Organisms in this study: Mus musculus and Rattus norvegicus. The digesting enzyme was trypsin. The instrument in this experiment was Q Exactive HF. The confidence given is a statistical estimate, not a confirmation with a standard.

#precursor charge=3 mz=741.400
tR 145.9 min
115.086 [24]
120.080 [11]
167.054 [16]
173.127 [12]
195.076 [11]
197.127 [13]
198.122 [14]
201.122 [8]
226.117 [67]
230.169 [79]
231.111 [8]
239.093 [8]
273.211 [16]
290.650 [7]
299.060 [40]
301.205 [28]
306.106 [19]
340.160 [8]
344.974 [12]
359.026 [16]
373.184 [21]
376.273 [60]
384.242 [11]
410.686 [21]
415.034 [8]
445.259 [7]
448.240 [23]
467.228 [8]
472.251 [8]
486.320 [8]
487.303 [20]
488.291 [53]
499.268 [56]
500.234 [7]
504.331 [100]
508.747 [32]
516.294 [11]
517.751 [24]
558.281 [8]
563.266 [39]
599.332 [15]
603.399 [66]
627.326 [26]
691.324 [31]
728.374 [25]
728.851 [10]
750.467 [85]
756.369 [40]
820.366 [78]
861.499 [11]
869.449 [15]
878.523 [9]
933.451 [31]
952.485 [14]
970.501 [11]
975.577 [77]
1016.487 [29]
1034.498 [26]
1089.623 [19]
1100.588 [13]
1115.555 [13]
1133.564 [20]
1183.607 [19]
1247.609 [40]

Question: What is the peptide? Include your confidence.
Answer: [TMT6plex]-AM[Oxidation]DQEITVNPQFVQK[TMT6plex]
Conf.: secure, 99%
Runners-up: none found

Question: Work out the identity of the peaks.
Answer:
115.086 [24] ?
120.080 [11] immonium F
167.054 [16] ?
173.127 [12] internal TV-CO
195.076 [11] ?
197.127 [13] ?
198.122 [14] internal PQ-CO
201.122 [8] internal TV
226.117 [67] internal PQ
230.169 [79] cleaved tag
231.111 [8] ?
239.093 [8] ?
273.211 [16] a1
290.650 [7] ?
299.060 [40] ?
301.205 [28] b1
306.106 [19] ?
340.160 [8] internal NPQ
344.974 [12] ?
359.026 [16] ?
373.184 [21] internal PQF
376.273 [60] y1
384.242 [11] b2-CH4SO
410.686 [21] ?
415.034 [8] ?
445.259 [7] ?
448.240 [23] b2
467.228 [8] ?
472.251 [8] internal PQFV
486.320 [8] y2-H2O
487.303 [20] y2-NH3
488.291 [53] y6^2
499.268 [56] b3-CH4SO
500.234 [7] ?
504.331 [100] y2
508.747 [32] ?
516.294 [11] ?
517.751 [24] ?
558.281 [8] ?
563.266 [39] b3
599.332 [15] ?
603.399 [66] y3
627.326 [26] b4-CH4SO
691.324 [31] b4
728.374 [25] ?
728.851 [10] ?
750.467 [85] y4
756.369 [40] b5-CH4SO
820.366 [78] b5
861.499 [11] y5-NH3
869.449 [15] b6-CH4SO
878.523 [9] y5
933.451 [31] b6
952.485 [14] y14-H2O^2
970.501 [11] b7-CH4SO
975.577 [77] y6
1016.487 [29] b7-H2O
1034.498 [26] b7
1089.623 [19] y7
1100.588 [13] ?
1115.555 [13] b8-H2O
1133.564 [20] b8
1183.607 [19] b9-CH4SO
1247.609 [40] b9